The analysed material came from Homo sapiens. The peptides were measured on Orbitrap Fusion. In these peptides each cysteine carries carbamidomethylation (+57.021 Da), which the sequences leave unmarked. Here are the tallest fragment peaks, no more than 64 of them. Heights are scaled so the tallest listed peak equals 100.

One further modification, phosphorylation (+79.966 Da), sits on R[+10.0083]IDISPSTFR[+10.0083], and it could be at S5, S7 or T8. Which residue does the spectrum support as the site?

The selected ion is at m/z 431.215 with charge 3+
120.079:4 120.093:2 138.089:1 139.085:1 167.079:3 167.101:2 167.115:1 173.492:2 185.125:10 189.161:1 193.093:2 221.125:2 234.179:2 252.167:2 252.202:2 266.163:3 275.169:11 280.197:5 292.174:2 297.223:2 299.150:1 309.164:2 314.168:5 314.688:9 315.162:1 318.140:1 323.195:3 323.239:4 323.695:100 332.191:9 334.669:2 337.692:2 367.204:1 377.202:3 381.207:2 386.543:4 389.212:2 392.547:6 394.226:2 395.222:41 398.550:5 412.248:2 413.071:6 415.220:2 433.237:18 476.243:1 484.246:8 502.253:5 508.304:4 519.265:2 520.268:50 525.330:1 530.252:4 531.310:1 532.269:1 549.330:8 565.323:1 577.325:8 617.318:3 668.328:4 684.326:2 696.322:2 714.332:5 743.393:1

Fits S5, not S7: y5++ at 309.164, y4 at 520.268 and y5 at 617.318. Modification at S5 explains y3 at 433.237, y4 at 520.268 and y5 at 617.318; modification at T8 does not. It is on S5, making the peptide R[+10.0083]IDIS[+79.9663]PSTFR[+10.0083].

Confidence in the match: almost certain
Fragment ions: 185.13 = y1; 332.19 = y2; 433.24 = y3; 520.27 = y4; 617.32 = y5; 309.16 = y5++; 280.20 = b2; 395.22 = b3; 508.30 = b4; 167.12 = y1-H2O; 315.16 = y2-NH3; 415.22 = y3-H2O; 502.25 = y4-H2O; 577.33 = b5-H3PO4; 337.69 = b6-H3PO4++; 381.21 = b7-H3PO4++; 252.20 = a2; 398.55 = p-H3PO4+++; 120.08 = immonium F